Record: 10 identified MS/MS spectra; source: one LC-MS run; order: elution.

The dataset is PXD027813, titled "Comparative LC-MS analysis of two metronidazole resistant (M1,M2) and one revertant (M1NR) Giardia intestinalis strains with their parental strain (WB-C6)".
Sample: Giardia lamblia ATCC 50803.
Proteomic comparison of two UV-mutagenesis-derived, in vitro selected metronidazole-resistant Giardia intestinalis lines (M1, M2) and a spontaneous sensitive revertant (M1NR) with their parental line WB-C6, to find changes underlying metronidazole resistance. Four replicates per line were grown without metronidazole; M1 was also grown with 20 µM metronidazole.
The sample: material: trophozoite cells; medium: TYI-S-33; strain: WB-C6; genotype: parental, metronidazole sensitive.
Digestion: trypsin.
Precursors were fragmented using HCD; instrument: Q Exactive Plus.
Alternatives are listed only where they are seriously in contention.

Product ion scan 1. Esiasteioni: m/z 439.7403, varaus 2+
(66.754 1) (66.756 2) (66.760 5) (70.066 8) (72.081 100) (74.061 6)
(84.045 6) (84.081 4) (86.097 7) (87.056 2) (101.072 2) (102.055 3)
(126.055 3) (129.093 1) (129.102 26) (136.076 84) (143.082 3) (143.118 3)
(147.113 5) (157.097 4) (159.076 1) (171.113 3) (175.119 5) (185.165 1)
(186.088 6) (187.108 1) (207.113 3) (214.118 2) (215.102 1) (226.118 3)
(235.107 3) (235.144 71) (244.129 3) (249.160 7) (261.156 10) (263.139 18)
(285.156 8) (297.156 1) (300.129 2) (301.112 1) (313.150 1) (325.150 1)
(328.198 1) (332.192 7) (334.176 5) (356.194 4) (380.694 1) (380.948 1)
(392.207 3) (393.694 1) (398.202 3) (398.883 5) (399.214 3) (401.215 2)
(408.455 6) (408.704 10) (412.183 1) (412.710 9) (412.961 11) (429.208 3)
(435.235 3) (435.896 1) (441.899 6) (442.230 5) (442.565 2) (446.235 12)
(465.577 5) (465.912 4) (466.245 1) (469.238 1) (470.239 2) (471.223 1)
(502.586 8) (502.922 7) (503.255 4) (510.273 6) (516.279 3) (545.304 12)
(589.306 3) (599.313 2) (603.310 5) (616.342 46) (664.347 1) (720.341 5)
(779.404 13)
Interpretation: VYAVNANK (prob. 99%)
Source protein: pyruvate dehydrogenase (NADP(+)) (GL50803_00114609, E2RTZ1) | Location: 564-571
Fragment annotation:
Imm-V	72.08
Imm-K-NH3	84.08
Imm-N	87.06
y1-H2O	129.10
Imm-Y	136.08
internal AV-CO	143.12
y1	147.11
internal AV	171.11
internal NA	186.09
internal YA-CO	207.11
internal VN	214.12
internal YA	235.11
a2	235.14
y2-NH3	244.13
y2	261.16
b2	263.14
internal AVN	285.16
internal NAN	300.13
y3	332.19
b3	334.18
internal AVNA	356.19
y4-NH3	429.21
y4	446.24
y5	545.30
y6-NH3	599.31
y6	616.34
y7	779.40

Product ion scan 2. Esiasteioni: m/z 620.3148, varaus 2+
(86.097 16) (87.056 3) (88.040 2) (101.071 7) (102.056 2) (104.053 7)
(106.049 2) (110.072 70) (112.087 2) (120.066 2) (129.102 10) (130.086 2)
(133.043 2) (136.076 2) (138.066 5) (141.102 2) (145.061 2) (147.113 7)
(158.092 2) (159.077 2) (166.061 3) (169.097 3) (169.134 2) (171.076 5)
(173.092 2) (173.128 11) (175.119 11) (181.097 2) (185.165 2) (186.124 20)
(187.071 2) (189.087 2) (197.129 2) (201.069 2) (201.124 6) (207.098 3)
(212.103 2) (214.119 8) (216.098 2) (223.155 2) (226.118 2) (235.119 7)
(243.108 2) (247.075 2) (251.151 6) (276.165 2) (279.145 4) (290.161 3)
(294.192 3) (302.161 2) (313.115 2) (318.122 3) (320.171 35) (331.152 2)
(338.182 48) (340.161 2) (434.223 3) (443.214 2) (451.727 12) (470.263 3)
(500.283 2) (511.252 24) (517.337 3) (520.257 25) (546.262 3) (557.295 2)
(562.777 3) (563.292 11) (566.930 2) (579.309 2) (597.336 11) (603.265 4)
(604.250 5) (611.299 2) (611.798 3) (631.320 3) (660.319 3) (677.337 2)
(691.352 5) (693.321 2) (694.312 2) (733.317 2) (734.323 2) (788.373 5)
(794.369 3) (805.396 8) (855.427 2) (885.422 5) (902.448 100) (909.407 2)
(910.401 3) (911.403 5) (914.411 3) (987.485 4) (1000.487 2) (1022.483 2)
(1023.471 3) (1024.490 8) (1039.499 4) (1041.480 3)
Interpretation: SIHPNQPQYR (prob. 99%)
Source protein: Cyclin (GL50803_0017400, A8B8K3) | Location: 53-62
Fragment annotation:
Imm-L/I	86.10
Imm-N	87.06
Imm-Q	101.07
Imm-H	110.07
Imm-R-NH3	112.09
Imm-Y	136.08
y1-NH3	158.09
a2	173.13
y1	175.12
b2	201.12
internal PN	212.10
internal IH-CO	223.16
internal QP	226.12
internal HP	235.12
internal NQ	243.11
internal IH	251.15
b3-H2O	320.17
b3	338.18
internal PNQ	340.16
b8-NH3^2	443.21
b8^2	451.73
y8^2	520.26
y4-NH3	546.26
y4	563.29
parent-NH3^2	611.80
b6	677.34
y5	691.35
y6-NH3	788.37
y6	805.40
b8-NH3	885.42
b8	902.45
y8-NH3	1022.48
y8	1039.50
Probably co-isolated: LSGEEEPPQQK, 2+, precursor 621.30. Ions: y1 147.11, y4 500.28, y5 597.34, y7 855.43, y9 1041.48

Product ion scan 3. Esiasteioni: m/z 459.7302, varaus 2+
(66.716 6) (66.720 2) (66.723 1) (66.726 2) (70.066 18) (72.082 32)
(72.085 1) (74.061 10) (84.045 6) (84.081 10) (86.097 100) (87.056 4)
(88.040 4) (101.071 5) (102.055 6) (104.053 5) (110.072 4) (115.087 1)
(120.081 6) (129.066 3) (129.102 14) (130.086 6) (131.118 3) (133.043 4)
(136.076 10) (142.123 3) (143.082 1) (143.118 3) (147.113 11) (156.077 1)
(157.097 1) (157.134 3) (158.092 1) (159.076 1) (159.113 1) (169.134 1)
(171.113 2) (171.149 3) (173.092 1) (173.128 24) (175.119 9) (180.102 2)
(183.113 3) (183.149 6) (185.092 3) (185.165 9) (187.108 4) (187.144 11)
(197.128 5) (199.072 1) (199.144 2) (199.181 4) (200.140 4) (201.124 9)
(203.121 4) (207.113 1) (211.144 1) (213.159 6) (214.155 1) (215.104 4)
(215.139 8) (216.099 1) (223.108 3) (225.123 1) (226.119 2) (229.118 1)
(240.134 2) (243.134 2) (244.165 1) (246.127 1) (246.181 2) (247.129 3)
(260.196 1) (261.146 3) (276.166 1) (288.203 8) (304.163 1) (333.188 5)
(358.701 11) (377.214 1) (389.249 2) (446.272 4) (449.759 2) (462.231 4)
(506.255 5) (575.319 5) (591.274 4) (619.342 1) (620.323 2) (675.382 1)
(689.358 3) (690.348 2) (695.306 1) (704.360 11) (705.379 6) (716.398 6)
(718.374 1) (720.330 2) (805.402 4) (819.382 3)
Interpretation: VEDETGIR (prob. 99%)
Source protein: Protein transport protein SEC23 (GL50803_009376, A8B8F4) | Location: 15-22
Fragment annotation:
Imm-V	72.08
Imm-T	74.06
Imm-E-H2O	84.05
Imm-L/I	86.10
Imm-D	88.04
Imm-E	102.06
y1-NH3	158.09
y1	175.12
a2	201.12
b2	229.12
y2	288.20
y4	446.27
y5	575.32
y6	690.35
y7	819.38

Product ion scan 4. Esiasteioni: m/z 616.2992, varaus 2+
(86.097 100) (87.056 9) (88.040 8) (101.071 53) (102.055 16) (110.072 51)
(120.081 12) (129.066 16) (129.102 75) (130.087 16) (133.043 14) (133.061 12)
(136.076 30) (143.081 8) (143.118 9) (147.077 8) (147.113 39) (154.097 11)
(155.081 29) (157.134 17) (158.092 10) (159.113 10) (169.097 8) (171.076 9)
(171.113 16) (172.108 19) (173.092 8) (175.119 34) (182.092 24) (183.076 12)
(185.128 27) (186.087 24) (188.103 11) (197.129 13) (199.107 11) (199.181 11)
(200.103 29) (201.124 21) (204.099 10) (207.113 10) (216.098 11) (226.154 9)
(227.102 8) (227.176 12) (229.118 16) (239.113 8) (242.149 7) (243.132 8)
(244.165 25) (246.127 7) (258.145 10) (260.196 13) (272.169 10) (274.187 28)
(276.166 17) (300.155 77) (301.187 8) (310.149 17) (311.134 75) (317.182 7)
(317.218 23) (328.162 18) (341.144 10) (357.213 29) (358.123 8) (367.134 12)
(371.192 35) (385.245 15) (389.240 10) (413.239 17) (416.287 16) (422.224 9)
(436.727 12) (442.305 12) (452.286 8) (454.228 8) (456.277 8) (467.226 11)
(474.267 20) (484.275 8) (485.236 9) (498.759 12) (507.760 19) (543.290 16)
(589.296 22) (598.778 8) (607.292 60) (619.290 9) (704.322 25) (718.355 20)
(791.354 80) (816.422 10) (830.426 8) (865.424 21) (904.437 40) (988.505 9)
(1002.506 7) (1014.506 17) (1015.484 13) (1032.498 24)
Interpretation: QAQLSDDAEVR (prob. 99%)
Source protein: protein geranylgeranyltransferase type II (GL50803_0017082, A8BV59) | Location: 628-638
Fragment annotation:
Imm-L/I	86.10
Imm-D	88.04
a1	101.07
Imm-E	102.06
y1-NH3	158.09
a2	172.11
y1	175.12
b2-H2O	182.09
b2-NH3	183.08
b2	200.10
y2	274.19
internal AEV	300.16
b3-H2O	310.15
b3-NH3	311.13
b3	328.16
y4	474.27
y5	589.30
parent-H2O^2	607.29
y6	704.32
y7	791.35
y8	904.44
y9	1032.50

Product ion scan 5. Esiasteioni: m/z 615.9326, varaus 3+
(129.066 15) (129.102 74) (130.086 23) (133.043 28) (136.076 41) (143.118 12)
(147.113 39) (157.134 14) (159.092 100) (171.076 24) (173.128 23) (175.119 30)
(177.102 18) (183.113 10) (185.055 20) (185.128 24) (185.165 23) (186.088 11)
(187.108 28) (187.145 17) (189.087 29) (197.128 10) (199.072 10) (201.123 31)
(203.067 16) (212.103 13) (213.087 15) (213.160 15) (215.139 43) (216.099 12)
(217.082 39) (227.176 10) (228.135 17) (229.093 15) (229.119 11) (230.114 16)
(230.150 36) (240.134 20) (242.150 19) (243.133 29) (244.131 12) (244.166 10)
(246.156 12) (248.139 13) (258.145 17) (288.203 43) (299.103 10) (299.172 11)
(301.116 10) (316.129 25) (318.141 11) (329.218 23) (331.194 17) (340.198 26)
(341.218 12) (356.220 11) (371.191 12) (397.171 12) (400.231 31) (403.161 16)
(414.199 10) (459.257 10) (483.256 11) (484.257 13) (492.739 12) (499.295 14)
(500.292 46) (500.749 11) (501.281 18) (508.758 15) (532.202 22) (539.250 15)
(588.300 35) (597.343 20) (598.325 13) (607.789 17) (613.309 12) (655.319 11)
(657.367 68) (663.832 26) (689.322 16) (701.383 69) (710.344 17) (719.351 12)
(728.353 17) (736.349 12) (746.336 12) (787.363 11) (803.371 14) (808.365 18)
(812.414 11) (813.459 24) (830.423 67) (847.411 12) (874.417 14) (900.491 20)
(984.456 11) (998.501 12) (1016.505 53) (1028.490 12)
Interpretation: DDC[Carbamidomethyl]ETLQHHANFGSSK (prob. 90%)
Source protein: Coiled-coil protein (GL50803_0011867, A8BC51) | Location: 264-279
Fragment annotation:
y1-H2O	129.10
y1-NH3	130.09
Imm-C(cam)	133.04
y1	147.11
a2	203.07
y9^2	492.74
y14^3	539.25
y11^2	613.31
y12-NH3^2	655.32
y12^2	663.83
y7	710.34
y13-H2O^2	719.35
y13^2	728.35
y14^2	808.37
y8	847.41
y9	984.46

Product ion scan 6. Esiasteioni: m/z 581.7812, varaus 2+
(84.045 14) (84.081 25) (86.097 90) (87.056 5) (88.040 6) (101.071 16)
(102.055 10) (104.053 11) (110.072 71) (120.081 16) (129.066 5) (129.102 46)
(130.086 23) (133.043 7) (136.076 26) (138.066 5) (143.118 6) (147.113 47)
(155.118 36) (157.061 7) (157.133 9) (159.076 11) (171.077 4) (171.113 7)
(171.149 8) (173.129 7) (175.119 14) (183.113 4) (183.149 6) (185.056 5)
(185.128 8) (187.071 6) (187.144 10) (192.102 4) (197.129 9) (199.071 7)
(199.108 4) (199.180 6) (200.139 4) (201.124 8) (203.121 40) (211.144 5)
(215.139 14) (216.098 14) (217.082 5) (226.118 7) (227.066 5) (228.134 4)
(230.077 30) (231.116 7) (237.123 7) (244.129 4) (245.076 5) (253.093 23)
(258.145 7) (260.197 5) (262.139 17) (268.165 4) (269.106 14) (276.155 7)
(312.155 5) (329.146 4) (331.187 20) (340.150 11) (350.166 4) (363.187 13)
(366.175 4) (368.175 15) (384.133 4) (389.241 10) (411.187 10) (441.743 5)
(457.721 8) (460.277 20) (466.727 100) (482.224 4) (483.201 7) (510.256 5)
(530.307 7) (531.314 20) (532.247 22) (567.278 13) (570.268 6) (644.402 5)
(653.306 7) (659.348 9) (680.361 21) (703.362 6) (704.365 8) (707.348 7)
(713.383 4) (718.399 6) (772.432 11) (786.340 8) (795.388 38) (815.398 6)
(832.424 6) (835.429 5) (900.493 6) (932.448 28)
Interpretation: VMHDLGFTDK (prob. 99%)
Source protein: Aldehyde-alcohol dehydrogenase (GL50803_0093358, A8B3J7) | Location: 507-516
Fragment annotation:
Imm-K-NH3	84.08
Imm-L/I	86.10
Imm-D	88.04
Imm-M	104.05
Imm-H	110.07
Imm-F	120.08
y1-H2O	129.10
y1-NH3	130.09
internal LG-CO	143.12
y1	147.11
internal LG	171.11
internal TD-H2O	199.07
a2	203.12
internal TD	217.08
b2	231.12
y2-H2O	244.13
internal HD	253.09
y2	262.14
internal MH	269.11
b3-H2O	350.17
y3	363.19
internal HDL	366.18
b3	368.18
internal MHD	384.13
y8-H2O^2	457.72
y8^2	466.73
b4	483.20
y4	510.26
y9^2	532.25
y5	567.28
b6	653.31
y6	680.36
y7	795.39
y8	932.45

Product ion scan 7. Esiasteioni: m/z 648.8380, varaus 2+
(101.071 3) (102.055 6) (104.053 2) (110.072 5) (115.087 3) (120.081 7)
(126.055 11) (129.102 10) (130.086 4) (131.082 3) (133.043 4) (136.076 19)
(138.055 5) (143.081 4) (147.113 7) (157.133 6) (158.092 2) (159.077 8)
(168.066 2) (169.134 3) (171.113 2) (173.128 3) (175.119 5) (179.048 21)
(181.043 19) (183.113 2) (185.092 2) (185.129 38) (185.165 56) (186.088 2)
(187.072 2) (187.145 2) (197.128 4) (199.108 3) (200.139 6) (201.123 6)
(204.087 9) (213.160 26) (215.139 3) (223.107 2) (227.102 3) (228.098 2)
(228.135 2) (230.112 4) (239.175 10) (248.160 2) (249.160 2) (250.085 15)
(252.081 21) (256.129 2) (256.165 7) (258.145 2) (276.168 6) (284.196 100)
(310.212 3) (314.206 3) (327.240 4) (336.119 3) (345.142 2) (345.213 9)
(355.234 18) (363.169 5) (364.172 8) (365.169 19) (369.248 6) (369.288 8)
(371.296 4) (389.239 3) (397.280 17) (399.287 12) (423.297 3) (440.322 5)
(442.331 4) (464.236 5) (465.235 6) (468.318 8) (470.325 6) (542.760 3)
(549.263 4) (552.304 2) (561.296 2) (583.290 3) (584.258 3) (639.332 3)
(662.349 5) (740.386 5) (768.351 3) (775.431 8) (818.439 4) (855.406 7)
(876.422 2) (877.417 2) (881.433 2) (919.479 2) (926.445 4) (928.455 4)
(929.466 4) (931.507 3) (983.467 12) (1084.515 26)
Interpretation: LVTGADTSYLEK (prob. 99%)
Source protein: XPG N-terminal domain-containing protein (GL50803_0061105, A0A644F3D5) | Location: 494-505
Fragment annotation:
Imm-E	102.06
y1-H2O	129.10
y1-NH3	130.09
Imm-Y	136.08
y1	147.11
a2	185.17
b2	213.16
internal TGA	230.11
y2-H2O	258.15
b3	314.21
internal TGAD	345.14
y3	389.24
internal TSYL	465.24
y10^2	542.76
y4	552.30
y11-H2O^2	583.29
y5	639.33
y6	740.39
y7	855.41
y8	926.45
y9	983.47
y10	1084.52

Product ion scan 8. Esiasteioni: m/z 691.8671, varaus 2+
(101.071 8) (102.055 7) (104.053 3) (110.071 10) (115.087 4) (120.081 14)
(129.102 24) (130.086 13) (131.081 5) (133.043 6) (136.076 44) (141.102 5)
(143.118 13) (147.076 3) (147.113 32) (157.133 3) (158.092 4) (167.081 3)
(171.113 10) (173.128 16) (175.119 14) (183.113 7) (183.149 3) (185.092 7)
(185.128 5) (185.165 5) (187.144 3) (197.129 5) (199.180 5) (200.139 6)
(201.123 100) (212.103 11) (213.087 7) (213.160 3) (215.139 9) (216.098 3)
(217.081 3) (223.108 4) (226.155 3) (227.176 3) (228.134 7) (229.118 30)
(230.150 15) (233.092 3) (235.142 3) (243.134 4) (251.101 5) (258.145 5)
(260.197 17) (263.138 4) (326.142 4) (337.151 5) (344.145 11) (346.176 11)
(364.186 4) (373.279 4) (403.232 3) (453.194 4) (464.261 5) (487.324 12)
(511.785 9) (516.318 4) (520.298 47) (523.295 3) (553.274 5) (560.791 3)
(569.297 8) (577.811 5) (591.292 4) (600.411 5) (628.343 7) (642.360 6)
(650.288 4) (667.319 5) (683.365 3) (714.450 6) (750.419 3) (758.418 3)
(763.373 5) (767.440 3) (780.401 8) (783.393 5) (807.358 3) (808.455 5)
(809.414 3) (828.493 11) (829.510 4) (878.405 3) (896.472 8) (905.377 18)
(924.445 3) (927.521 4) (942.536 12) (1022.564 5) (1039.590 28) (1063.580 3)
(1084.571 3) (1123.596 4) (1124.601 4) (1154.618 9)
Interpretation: DIDPNNNINIIK (prob. 99%)
Source protein: Kinase, CMGC DYRK (GL50803_0017558, A8BU04) | Location: 964-975
Fragment annotation:
y1-H2O	129.10
y1-NH3	130.09
y1	147.11
internal DP-CO	185.09
internal II-CO	199.18
internal NI-CO	200.14
a2	201.12
internal PN	212.10
internal DP	213.09
internal II	227.18
internal NI	228.13
b2	229.12
y2	260.20
b3	344.15
y3	373.28
y4	487.32
y9-NH3^2	511.79
y9^2	520.30
internal PNNNI	553.27
y10-NH3^2	569.30
y10^2	577.81
y5	600.41
internal PNNNIN	667.32
y6	714.45
y7	828.49
b8-H2O	878.41
y8	942.54
y9-NH3	1022.56
y9	1039.59
y10	1154.62

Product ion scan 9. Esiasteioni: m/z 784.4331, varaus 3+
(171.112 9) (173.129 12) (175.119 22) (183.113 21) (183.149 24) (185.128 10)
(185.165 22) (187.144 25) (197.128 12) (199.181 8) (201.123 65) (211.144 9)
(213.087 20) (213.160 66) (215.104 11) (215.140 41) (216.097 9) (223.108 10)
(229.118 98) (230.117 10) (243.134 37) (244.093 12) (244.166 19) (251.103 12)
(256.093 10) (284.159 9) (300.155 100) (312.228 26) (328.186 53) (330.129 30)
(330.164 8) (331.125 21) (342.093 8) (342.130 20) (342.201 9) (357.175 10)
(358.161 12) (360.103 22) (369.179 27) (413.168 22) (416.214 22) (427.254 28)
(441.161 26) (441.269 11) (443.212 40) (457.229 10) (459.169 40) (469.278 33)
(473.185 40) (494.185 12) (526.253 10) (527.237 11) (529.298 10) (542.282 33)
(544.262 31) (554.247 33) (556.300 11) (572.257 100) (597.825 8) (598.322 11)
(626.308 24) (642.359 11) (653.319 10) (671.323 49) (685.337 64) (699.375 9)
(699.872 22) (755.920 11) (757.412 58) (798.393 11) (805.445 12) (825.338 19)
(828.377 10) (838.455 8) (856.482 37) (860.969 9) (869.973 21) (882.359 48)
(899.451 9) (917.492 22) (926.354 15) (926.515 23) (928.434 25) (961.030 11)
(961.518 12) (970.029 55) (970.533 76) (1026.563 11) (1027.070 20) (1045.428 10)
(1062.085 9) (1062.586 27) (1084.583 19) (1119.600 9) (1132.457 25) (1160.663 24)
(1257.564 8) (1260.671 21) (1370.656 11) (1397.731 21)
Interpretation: LDALSLEVLHTQQELQTATLK (prob. 99%)
Source protein: Coiled-coil protein (GL50803_0021662, A0A644F1Y2) | Location: 381-401
Fragment annotation:
a2	201.12
b2	229.12
b3	300.16
internal SLE	330.16
internal LEV	342.20
y12^2	699.38
y13^2	755.92
y14^2	805.45
y15-H2O^2	860.97
y15^2	869.97
y16-H2O^2	917.49
y16^2	926.52
y17-H2O^2	961.03
y17-NH3^2	961.52
y17^2	970.03
y17^2 iso1	970.53
y18^2	1026.56
y18^2 iso1	1027.07
y19^2	1062.09
y20^2	1119.60
y11	1260.67
y12	1397.73

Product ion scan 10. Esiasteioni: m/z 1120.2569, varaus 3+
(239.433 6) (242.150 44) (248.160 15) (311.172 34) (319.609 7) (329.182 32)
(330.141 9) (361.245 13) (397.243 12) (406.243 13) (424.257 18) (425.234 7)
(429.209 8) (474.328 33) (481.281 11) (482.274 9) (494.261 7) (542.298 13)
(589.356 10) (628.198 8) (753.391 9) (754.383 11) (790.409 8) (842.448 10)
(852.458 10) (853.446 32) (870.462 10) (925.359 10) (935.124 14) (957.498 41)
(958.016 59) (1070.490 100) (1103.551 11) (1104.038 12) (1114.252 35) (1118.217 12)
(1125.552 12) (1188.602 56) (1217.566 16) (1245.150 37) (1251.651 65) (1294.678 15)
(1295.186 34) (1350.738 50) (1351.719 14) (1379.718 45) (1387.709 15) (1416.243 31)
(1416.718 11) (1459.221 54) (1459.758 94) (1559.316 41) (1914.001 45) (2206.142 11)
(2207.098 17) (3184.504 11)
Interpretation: QISISGGQVLGIYEPESHLVGNSQYLDLLTK (prob. 90%)
Source protein: FAD-dependent glycerol-3-phosphate dehydrogenase (GL50803_0016125, A8BBJ1) | Location: 760-790
Fragment annotation:
b2	242.15
y2	248.16
b3-H2O	311.17
b3	329.18
internal NSQ	330.14
y3	361.25
b4-H2O	424.26
b4-NH3	425.23
y4	474.33
y5	589.36
b8-H2O	753.39
b8-NH3	754.38
b9-H2O	852.46
b9-NH3	853.45
b9	870.46
y17^2	957.50
y19^2	1103.55
parent-H2O^3	1114.25
y21^2	1188.60
y22^2	1245.15
y11	1251.65
y23^2	1294.68
y23^2 iso1	1295.19
y12	1350.74
y29^2	1559.32
y17	1914.00